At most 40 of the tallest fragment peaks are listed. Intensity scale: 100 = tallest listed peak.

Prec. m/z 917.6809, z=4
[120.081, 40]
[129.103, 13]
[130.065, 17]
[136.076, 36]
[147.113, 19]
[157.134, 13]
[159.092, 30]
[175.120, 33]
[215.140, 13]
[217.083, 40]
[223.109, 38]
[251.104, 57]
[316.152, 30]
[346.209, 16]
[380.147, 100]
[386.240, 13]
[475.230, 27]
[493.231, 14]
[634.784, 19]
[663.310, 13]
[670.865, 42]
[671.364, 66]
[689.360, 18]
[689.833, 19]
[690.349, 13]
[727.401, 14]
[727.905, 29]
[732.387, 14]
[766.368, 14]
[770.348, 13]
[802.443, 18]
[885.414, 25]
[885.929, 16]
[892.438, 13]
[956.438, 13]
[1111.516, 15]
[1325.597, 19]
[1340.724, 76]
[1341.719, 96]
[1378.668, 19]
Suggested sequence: SEVFYPGETVVHGPGEATAVEWGPNTWM[+15.9949]VEYGR
Probability: 60%
Alternative assignments: something unlisted (prob. 40%)
Measured neutral mass: 3666.694 Da
Peak assignments: b2+ at 217.083 | Imm-F at 120.081 | Imm-Y at 136.076 | y1+ at 175.120 | b3+ at 316.152 | Imm-W at 159.092 | y11+ at 1325.597 | y10++ at 634.784 | y7+ at 956.438 | y6+ at 770.348 | y11++ at 663.310 | y7-CH4SO+ at 892.438

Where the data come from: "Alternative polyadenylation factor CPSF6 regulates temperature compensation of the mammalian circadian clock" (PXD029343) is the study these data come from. Biological source: Homo sapiens. Conditions of this sample: strain: U-2 OS; material: cells. Enzyme: trypsin. Instrument: Q Exactive HF; fragmentation: HCD.